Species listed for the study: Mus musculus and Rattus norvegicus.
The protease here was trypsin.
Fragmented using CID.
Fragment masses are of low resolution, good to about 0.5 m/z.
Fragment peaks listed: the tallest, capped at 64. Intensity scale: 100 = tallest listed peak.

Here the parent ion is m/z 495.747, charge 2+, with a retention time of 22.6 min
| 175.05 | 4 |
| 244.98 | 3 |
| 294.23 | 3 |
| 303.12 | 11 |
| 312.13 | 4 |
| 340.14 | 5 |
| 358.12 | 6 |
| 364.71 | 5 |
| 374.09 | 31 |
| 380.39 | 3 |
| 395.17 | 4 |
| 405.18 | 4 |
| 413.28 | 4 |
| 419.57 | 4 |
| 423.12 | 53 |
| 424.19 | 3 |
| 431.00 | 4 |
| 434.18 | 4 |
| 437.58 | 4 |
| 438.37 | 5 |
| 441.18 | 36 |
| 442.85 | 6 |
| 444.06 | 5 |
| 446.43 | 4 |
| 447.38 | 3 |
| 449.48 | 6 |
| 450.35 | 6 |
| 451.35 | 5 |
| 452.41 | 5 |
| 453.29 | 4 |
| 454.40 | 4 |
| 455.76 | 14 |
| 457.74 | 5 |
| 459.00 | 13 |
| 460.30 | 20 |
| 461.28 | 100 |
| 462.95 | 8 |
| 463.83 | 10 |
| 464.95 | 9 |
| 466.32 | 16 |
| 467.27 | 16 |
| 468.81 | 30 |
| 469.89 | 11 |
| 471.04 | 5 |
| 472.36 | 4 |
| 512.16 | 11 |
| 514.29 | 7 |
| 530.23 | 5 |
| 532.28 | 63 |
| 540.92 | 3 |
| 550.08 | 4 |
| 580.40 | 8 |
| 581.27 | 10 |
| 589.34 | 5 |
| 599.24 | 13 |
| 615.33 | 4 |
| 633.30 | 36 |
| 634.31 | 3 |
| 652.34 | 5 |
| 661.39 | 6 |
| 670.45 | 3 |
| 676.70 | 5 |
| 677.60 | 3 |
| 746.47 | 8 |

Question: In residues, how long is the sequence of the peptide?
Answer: 9 residues in total.

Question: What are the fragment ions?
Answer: 175.05 (y1), 303.12 (y2), 374.09 (y3), 461.28 (y4), 532.28 (y5), 633.30 (y6), 746.47 (y7), 244.98 (b2), 358.12 (b3), 459.00 (b4), 530.23 (b5), 514.29 (y5-H2O), 615.33 (y6-H2O), 340.14 (b3-H2O), 441.18 (b4-H2O), 512.16 (b5-H2O), 599.24 (b6-H2O), 634.31 (y6 iso1)

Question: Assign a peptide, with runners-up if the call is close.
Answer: {"EDLTASAQR": "almost certain, 99%"}